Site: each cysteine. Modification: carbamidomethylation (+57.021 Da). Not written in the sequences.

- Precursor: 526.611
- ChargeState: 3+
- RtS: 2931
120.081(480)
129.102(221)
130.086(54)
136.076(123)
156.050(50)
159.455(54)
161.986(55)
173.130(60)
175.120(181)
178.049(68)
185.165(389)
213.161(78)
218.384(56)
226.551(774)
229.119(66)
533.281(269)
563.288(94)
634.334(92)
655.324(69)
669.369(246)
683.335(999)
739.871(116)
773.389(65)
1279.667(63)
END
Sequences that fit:
1. VIGGADFQASFGPRR, 0.90
Calculated mass: 1576.8110 Da
Matched intensity: 53%
Precursor neutral mass: 1576.811 Da
Residues whose order the peaks leave open: G3-D6, F7-R14
Annotation: 175.12 = y1; 533.28 = y9(2+); 683.34 = y13(2+); 739.87 = y14(2+); 213.16 = b2; 185.17 = a2; 120.08 = Imm-F

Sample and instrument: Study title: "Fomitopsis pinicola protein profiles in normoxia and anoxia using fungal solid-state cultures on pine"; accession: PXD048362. Sample species: Fomitopsis pinicola. Cleavage enzyme: trypsin. MS/MS acquired on Orbitrap Exploris 480.